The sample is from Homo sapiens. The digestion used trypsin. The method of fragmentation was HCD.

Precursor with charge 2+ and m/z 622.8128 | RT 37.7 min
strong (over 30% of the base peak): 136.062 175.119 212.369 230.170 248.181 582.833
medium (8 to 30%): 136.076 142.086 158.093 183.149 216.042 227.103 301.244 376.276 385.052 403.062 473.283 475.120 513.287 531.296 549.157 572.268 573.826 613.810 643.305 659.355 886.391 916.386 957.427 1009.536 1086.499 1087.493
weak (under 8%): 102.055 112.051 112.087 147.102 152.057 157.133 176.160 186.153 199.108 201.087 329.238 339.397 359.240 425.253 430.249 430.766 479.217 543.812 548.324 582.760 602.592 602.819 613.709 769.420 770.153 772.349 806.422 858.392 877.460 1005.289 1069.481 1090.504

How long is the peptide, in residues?
8 residues.

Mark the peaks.
175.119: y1, 359.240: y3, 473.283: y4, 916.386: y7, 329.238: b1, 572.268: b2, 643.305: b3, 772.349: b4, 886.391: b5, 957.427: b6, 158.093: y1-NH3, 301.244: a1, 858.392: a5, 573.826: precursor-H3PO4 2+, 613.810: precursor-H2O 2+, 102.055: E immonium, 112.087: R-NH3 immonium, 136.076: Y immonium, 216.042: Y(ph) immonium, 230.170: intact tag

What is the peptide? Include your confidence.
#1 [+229.1629]-VY[+79.9663]AENAIR (secure, 99%)

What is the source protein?
Charged multivesicular body protein 1a (CHMP1A, Q9HD42), residues 47 to 54.

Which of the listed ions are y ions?
y1, y3, y4 and y7.

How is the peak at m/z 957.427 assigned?
The ion observed at m/z 957.427 is b6. It represents the first 6 residues (VYAENA), charge 1+.

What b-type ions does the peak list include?
b1, b2, b3, b4, b5 and b6.